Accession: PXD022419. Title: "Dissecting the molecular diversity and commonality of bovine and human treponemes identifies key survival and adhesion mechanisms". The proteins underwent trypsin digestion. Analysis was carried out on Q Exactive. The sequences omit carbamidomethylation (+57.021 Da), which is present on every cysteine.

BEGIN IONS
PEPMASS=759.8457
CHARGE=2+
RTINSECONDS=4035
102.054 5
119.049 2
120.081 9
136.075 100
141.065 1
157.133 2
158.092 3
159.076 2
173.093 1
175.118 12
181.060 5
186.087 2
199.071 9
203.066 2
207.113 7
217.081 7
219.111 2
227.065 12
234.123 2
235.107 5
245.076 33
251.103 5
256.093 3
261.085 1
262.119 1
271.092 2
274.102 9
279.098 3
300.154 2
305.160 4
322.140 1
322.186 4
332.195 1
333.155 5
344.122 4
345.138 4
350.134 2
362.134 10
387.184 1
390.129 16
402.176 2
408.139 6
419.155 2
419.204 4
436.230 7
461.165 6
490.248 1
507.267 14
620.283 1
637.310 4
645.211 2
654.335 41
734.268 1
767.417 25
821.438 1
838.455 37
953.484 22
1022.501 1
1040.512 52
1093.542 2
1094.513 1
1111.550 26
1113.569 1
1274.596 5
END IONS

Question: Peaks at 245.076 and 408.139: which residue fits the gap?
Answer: gap=163.063; residue=tyrosine (Y); residue mass=163.063

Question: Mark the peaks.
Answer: 136.075 imm Y, 1040.512 y9, 654.335 y5, 838.455 y7, 245.076 b2, 1111.550 y10, 767.417 y6, 953.484 y8, 390.129 b3-H2O, 507.267 y4, 227.065 b2-H2O, 175.118 y1, 274.102 internal ASD, 120.081 imm F, 436.230 y3, 207.113 internal YA-CO, 217.081 a2, 408.139 b3, 461.165 b4-H2O, 251.103 internal DY-CO, 235.107 internal YA, 333.155 internal FAN, 102.054 a1, 419.204 y3-NH3, 305.160 y2-NH3, 345.138 internal ASDA, 322.186 y2, 637.310 y5-NH3, 279.098 internal DY, 256.093 internal ASD-H2O, 158.092 y1-NH3, 159.076 internal AS, 234.123 internal NF-CO, 350.134 internal DYA, 203.066 internal SD, 300.154 internal DAI, 186.087 internal AN, 1093.542 y10-H2O, 219.111 internal FA, 387.184 internal SDAI, 332.195 internal AIF, 322.140 internal YAS, 1022.501 y9-H2O, 141.065 internal AS-H2O, 262.119 internal NF

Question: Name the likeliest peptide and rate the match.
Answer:
- EDYASDAIFANFR, 99%

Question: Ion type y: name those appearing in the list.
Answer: y1, y2, y3, y4, y5, y6, y7, y8, y9 and y10.

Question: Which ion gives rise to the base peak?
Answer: m/z 136.075 is imm Y: the immonium ion of tyrosine.

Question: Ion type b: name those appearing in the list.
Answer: b2 and b3.

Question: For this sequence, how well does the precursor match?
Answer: Compared with the calculated m/z (759.8466), the error amounts to -1.2 ppm.